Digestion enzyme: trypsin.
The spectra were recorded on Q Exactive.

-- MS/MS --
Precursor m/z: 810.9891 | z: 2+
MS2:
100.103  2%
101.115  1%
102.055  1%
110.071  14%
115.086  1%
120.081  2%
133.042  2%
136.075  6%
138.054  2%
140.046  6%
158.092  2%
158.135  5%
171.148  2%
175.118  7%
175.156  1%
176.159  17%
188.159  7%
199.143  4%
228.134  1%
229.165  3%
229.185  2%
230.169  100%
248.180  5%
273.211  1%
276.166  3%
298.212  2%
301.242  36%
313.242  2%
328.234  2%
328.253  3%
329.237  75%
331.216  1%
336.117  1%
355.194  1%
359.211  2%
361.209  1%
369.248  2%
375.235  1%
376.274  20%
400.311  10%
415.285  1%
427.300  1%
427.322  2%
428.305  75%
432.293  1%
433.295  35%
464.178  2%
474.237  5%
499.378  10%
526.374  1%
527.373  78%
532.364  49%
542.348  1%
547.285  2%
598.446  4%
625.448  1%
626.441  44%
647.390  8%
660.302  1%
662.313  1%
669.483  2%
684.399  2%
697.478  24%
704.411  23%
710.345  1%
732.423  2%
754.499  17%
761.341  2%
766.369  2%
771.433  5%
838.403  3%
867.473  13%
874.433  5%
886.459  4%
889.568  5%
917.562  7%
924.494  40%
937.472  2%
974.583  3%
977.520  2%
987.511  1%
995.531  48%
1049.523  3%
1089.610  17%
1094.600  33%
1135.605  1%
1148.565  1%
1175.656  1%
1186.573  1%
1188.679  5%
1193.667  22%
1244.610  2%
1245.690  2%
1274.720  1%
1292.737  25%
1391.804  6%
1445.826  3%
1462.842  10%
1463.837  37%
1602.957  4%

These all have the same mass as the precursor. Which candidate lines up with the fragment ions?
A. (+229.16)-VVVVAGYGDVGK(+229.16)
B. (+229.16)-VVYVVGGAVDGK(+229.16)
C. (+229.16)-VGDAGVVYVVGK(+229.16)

A, (+229.16)-VVVVAGYGDVGK(+229.16).

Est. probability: 99%
Explained peaks: 230.169: tag ion; 527.373: b3; 428.305: b2; 329.237: b1; 532.364: y3; 995.531: y8; 626.441: b4; 924.494: y7; 301.242: a1; 433.295: y2; 1094.600: y9; 1292.737: y11; 697.478: b5; 704.411: y5; 1193.667: y10; 376.274: y1; 754.499: b6; 1089.610: b9; 867.473: y6; 499.378: a3; 400.311: a2; 647.390: y4; 917.562: b7; 136.075: Y immonium; 889.568: a7; 1188.679: b10; 598.446: a4; 199.143: int. VV; 974.583: b8; 298.212: int. VVV; 171.148: int. VV-CO; 669.483: a5; 977.520: y8-H2O; 369.248: int. VVVA; 1245.690: b11; 336.117: int. YGD; 228.134: int. VAG; 1274.720: y11-H2O; 415.285: y2-H2O; 1175.656: y10-H2O